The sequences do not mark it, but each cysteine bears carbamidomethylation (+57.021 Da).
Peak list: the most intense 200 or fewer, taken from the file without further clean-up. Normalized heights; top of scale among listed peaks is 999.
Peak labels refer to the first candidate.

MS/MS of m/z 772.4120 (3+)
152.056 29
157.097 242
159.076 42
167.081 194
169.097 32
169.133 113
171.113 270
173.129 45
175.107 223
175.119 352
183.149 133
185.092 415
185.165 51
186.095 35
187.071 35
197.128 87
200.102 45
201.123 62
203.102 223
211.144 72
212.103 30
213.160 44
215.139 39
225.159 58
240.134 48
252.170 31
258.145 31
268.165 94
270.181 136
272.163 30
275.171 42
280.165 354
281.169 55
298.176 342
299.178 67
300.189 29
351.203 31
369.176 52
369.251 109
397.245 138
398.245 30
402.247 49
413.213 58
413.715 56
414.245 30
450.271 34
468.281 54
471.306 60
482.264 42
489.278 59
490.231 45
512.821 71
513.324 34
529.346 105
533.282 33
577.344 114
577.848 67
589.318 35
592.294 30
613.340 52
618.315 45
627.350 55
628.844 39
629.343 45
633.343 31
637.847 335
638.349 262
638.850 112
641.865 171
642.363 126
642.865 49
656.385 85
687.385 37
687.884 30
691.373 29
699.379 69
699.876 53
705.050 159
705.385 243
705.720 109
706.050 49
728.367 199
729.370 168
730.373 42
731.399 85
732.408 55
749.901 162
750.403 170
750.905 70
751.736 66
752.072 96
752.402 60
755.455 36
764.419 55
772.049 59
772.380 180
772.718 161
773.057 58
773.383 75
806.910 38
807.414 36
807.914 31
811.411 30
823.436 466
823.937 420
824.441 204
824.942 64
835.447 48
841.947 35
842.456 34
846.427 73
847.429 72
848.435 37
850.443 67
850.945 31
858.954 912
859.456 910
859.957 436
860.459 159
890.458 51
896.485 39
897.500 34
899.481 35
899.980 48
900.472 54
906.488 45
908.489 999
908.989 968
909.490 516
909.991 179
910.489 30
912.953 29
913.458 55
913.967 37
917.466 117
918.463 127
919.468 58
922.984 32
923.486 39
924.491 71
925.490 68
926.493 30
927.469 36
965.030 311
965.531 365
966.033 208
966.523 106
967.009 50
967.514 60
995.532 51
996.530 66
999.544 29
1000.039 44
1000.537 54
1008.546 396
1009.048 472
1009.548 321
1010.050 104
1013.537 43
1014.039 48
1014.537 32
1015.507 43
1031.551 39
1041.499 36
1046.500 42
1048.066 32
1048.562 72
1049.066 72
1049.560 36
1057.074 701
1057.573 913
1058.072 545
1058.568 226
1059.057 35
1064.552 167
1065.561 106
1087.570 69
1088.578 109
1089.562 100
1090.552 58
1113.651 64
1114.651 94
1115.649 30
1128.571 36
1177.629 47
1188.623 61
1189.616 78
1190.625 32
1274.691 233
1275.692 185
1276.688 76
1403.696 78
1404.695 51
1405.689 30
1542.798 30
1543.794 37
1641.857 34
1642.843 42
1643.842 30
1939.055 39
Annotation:
mz,ion
175.12,y1 +R
471.31,y4 +PAK
656.39,y6 +GQ
755.46,y7 +V
512.82,y9^2 +RL
577.34,y10^2 +E
641.87,y11^2 +E
699.38,y12^2 +D
749.90,y13^2 +T
823.44,y14^2 +F
908.49,y16^2 +VA
965.03,y17^2 +I
1008.55,y18^2 +S
1057.07,y19^2 +P
705.05,y19^3
203.10,b2 +TT
899.48,y16-18^2
899.98,y16-17^2
999.54,y18-18^2
1000.04,y18-17^2
1048.07,y19-18^2
1048.56,y19-17^2
185.09,b2-18
369.18,b4-18
482.26,b5-18
1015.51,b10-18
1641.86,b15-18
1642.84,b15-17
175.11,a2
272.16,a3
157.10,int. VG
169.10,int. PA
171.11,int. VA
173.13,int. SI-28
185.17,int. IV-28
201.12,int. SI
213.16,int. IV
270.18,int. LVG
280.17,int. PSI-18
298.18,int. PSI
300.19,int. SIV
397.25,int. PSIV
468.28,int. PSIVA
186.10,b2-18 iso1
281.17,int. PSI-18 iso1
299.18,int. PSI iso1
398.25,int. PSIV iso1
513.32,y9^2 iso1
577.85,y10^2 iso1
642.36,y11^2 iso1
642.87,y11^2 iso2
699.88,y12^2 iso1
705.39,y19^3 iso1
705.72,y19^3 iso2
706.05,y19^3 iso3
750.40,y13^2 iso1
750.91,y13^2 iso2
823.94,y14^2 iso1
824.44,y14^2 iso2
824.94,y14^2 iso3
908.99,y16^2 iso1
909.49,y16^2 iso2
909.99,y16^2 iso3
965.53,y17^2 iso1
966.03,y17^2 iso2
1000.54,y18-17^2 iso1
1009.05,y18^2 iso1
1009.55,y18^2 iso2
1010.05,y18^2 iso3
1049.07,y19-17^2 iso1
1049.56,y19-17^2 iso2
1057.57,y19^2 iso1
1058.07,y19^2 iso2
1058.57,y19^2 iso3
1643.84,b15-17 iso1
Candidate: TTPSIVAFTDEERLVGQPAKR
Chance of being right: 90%
Runners-up: n/a
Monoisotopic mass: 2314.2281 Da; Intensity explained: 57%; Cleavages seen: 14 of 20; Source protein: Chaperone protein DnaK (dnaK, Q5LWJ6); Protein's organism: Ruegeria pomeroyi; Precursor neutral mass: 2314.214 Da
Further peaks fit a co-eluting peptide: RSAVAQDPVAQTGLADLESVQR, charge 3, m/z 771.07; its peaks: y3 402.25, b4 414.25, y4 489.28, b6 613.34, b7 728.37, y7 846.43, y8 917.47, b9 924.49, b10 995.53, y10 1087.57, y11 1188.62

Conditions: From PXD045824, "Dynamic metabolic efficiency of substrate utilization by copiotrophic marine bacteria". Species listed for the study: Alteromonas macleodii and Ruegeria pomeroyi DSS-3. Sample details: strain: DSS-3; material: cells; medium: glucose + acetate. The protease here was trypsin. For these measurements the instrument was Orbitrap Fusion.